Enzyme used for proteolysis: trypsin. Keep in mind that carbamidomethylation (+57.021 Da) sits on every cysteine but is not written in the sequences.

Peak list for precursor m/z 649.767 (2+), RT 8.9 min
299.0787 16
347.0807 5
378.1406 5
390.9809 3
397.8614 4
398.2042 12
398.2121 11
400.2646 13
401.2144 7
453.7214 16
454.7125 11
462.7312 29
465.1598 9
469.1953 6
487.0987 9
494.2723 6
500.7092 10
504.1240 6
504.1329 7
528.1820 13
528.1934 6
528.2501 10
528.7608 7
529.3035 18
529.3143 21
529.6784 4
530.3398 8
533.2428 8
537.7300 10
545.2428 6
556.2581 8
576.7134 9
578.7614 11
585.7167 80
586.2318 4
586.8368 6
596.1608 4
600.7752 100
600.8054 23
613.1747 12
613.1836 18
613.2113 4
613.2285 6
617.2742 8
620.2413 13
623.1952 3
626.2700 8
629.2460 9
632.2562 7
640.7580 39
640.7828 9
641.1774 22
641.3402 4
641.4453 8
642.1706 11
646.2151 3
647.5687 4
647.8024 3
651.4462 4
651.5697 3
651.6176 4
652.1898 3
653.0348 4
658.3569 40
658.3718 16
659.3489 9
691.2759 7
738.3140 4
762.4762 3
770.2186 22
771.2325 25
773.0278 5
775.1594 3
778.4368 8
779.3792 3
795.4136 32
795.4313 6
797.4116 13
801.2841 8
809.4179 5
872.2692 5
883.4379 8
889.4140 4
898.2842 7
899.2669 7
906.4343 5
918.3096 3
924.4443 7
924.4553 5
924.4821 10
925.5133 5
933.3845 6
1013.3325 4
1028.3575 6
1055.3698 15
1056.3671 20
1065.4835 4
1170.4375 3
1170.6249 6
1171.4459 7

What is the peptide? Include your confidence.
Y[+79.9663]MEHEERPK - 99%

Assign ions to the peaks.
y3 (400.26), y4 (529.31), y5 (658.36), y6 (795.41), y6^2 (398.21), y7 (924.46), y7^2 (462.73), y8^2 (528.25), b3 (504.12), b4 (641.18), b5 (770.22), b6 (899.27), b7 (1055.37), b7^2 (528.18), b8^2 (576.71), y7-H2O (906.43), y7-H2O^2 (453.72), a2 (347.08), a4 (613.18), p-H3PO4^2 (600.78), p-H2O^2 (640.76)

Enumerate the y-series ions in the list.
y3, y4, y5, y6, y7 and y8.

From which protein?
Heat shock 70 kDa protein 4L (HSPA4L, O95757), residues 692 to 700.

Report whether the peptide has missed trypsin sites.
Missed sites: 0.